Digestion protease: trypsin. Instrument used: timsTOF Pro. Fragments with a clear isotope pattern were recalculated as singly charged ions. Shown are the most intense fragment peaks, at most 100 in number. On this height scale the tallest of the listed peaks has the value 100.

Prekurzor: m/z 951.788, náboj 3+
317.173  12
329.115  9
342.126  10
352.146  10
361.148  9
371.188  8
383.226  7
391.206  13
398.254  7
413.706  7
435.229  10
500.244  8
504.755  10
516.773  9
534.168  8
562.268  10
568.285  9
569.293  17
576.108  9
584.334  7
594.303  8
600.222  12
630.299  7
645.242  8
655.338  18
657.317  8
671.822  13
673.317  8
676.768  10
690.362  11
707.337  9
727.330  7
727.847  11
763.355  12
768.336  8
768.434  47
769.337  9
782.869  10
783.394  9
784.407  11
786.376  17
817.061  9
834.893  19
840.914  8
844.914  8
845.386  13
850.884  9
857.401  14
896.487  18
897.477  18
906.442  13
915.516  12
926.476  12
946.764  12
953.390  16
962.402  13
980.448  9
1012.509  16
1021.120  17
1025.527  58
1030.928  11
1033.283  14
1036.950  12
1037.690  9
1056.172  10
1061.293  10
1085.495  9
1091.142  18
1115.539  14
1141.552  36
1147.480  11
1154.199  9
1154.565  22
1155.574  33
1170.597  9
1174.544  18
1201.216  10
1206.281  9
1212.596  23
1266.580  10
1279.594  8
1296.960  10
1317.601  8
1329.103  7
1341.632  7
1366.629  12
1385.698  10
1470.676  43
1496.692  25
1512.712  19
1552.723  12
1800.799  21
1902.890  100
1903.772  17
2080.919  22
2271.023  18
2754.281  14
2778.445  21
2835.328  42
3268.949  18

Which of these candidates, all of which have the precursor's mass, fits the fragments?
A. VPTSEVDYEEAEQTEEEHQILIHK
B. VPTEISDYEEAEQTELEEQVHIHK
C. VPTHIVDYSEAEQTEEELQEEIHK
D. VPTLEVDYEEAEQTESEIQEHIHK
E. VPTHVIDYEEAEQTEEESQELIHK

Selected: C, VPTHIVDYSEAEQTEEELQEEIHK.

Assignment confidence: 99%
Ion assignments: [(655.338, "y5+"), (783.394, "y6+"), (896.487, "y7+"), (1025.527, "y8+"), (1154.565, "y9+"), (1512.712, "y12+"), (1329.103, "y22++"), (2754.281, "y23+"), (435.229, "b4+"), (1012.509, "b9+"), (1141.552, "b10+"), (1212.596, "b11+"), (1341.632, "b12+"), (504.755, "y8-NH3++"), (1266.580, "y10-NH3+"), (1366.629, "y11-H2O+"), (562.268, "b10-H2O++"), (1552.723, "b14-H2O+")]